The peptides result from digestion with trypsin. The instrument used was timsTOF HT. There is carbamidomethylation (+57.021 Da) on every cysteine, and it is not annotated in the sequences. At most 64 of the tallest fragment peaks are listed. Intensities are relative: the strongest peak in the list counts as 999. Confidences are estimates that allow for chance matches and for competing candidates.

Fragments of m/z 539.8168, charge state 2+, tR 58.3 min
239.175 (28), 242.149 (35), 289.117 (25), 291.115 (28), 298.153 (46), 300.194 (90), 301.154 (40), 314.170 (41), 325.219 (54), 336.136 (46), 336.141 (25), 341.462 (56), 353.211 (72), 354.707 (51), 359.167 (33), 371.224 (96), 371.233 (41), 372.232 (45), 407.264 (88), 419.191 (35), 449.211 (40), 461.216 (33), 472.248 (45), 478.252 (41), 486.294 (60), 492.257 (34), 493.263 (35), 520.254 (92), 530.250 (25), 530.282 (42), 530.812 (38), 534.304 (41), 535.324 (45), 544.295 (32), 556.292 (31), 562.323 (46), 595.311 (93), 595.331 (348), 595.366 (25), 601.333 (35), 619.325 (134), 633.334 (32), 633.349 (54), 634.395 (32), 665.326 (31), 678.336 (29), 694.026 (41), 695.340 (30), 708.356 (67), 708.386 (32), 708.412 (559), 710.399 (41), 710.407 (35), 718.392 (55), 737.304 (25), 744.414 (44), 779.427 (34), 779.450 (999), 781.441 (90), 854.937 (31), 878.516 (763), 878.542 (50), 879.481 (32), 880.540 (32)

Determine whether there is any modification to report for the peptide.
Modifications to report: none.

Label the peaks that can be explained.
| m/z | ion |
|---|---|
| 242.149 | internal AIG |
| 300.194 | b(3) |
| 336.136 | internal GMF |
| 354.707 | y(6)²⁺ |
| 371.233 | b(4) |
| 407.264 | y(3) |
| 530.812 | precursor-H2O²⁺ |
| 595.331 | y(5) |
| 708.412 | y(6) |
| 779.450 | y(7) |
| 878.516 | y(8) |

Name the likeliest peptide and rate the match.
{"SIVAIGMFLK": "98%"}

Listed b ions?
b3 and b4.

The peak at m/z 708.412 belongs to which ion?
The peak at m/z 708.412 is y(6): the last 6 residues (IGMFLK), charge 1+.